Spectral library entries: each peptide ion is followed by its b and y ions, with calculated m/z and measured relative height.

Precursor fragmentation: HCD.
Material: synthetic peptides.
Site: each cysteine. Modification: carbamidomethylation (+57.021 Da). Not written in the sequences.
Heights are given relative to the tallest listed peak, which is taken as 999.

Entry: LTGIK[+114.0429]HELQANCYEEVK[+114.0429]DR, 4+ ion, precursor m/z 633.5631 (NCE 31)
175.12 200 y1
215.14 360 b2
266.65 20 y3++
272.16 30 b3
290.15 250 y2
316.18 80 y4++
380.70 30 y5++
382.72 20 b6++
385.24 40 b4
440.57 100 b11+++
445.22 30 y6++
447.25 40 b7++
493.92 90 b12+++
503.79 30 b8++
526.75 50 y7++
532.28 779 y3
567.82 80 b9++
591.29 40 b14+++
603.34 180 b10++
606.77 80 y8++
631.35 699 y4
660.36 370 b11++
663.79 40 y9++
699.31 60 y10++
716.34 30 y15+++
740.37 460 b12++
754.03 30 y16+++
760.39 999 y5
764.44 30 b6
773.04 140 y17+++
806.72 120 y18+++
819.88 30 y12++
821.90 120 b13++
886.43 110 b14++
889.44 879 y6
893.48 60 b7
950.95 50 b15++
952.93 40 y14++
1000.48 20 b16++
1006.57 40 b8
1052.50 280 y7
1134.63 40 b9
1205.66 30 b10
1212.53 80 y8
1326.57 40 y9
1397.61 30 y10

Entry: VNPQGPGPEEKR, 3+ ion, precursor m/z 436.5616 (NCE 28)
175.12 30 y1
214.12 200 b2
303.21 60 y2
329.68 30 y5++
358.19 10 y6++
406.72 50 y7++
432.26 20 y3
435.23 200 y8++
499.26 60 y9++
547.78 999 y10++
561.30 10 y4
604.80 40 y11++
658.35 30 y5
715.37 30 y6
812.43 70 y7
869.45 230 y8
997.51 20 y9

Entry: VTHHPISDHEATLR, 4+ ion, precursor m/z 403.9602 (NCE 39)
175.12 631 y1
201.12 105 b2
288.20 158 y2
338.18 131 b3
363.70 342 y6++
389.25 315 y3
421.21 79 y7++
460.29 999 y4
464.73 289 y8++
475.24 53 b4
512.75 26 b9++
521.27 131 y9++
569.80 210 y10++
589.33 815 y5
726.39 579 y6
841.42 131 y7
928.45 605 y8
1041.53 158 y9
1138.59 158 y10

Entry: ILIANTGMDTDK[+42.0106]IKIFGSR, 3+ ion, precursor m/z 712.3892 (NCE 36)
175.12 220 y1
227.18 999 b2
262.15 30 y2
319.17 300 y3
340.26 90 b3
466.24 619 y4
495.81 130 y8++
553.32 40 y9++
579.32 450 y5
603.85 250 y10++
661.36 260 y11++
707.42 699 y6
726.88 110 y12++
755.39 410 y13++
805.91 320 y14++
820.50 360 y7
862.94 140 y15++
898.45 210 y16++
955.00 100 y17++
990.61 320 y8
1105.64 180 y9
1206.68 320 y10
1321.71 330 y11
1452.75 40 y12
1509.77 200 y13

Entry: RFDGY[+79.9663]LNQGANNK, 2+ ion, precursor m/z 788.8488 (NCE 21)
147.11 80 y1
261.16 210 y2
304.18 310 b2
375.20 170 y3
419.20 899 b3
503.26 220 y5
631.32 70 y6
719.25 110 b5
745.36 90 y7
832.34 220 b6
946.38 210 b7
1074.44 350 b8
1158.49 999 y10
1202.50 270 b10
1273.52 240 y11
1316.54 190 b11
1430.58 70 b12

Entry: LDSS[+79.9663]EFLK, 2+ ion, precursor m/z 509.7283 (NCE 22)
147.11 480 y1
229.12 729 b2
260.20 190 y2
407.27 190 y3
453.19 60 y7++
536.31 70 y4
790.34 729 y6
905.37 999 y7

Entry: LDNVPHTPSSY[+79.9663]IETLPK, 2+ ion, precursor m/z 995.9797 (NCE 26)
147.11 20 y1
229.12 20 b2
244.17 589 y2
343.16 150 b3
357.25 60 y3
442.23 70 b4
458.30 80 y4
646.27 20 b11++
676.34 90 b6
726.84 20 y12++
775.37 999 y13++
777.39 210 b7
817.86 60 b14++
824.90 80 y14++
881.92 190 y15++
939.44 20 y16++
1214.57 350 y10
1315.62 90 y11
1549.73 140 y13
1747.79 100 b15

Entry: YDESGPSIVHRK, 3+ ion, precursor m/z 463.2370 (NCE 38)
147.11 40 y1
220.64 40 y3++
270.17 50 y4++
279.10 250 b2
303.21 240 y2
326.72 40 y5++
370.23 70 y6++
408.14 30 b3
418.76 350 y7++
440.27 689 y3
447.27 280 y8++
490.79 160 y9++
539.34 999 y4
552.19 10 b5
555.31 30 y10++
612.82 30 y11++
652.43 340 y5
739.46 519 y6
836.51 280 y7
893.53 210 y8
980.56 180 y9

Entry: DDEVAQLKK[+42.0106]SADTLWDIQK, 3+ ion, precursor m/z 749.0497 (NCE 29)
147.11 160 y1
231.06 589 b2
275.17 80 y2
360.10 999 b3
388.26 200 y3
459.17 370 b4
503.28 280 y4
689.36 559 y5
722.35 70 b13++
737.90 270 y12++
794.44 240 y13++
802.45 200 y6
858.47 170 y14++
893.99 859 y15++
903.49 300 y7
943.52 340 y16++
1008.04 200 y17++
1018.52 350 y8
1089.56 180 y9
1176.59 280 y10
1346.70 70 y11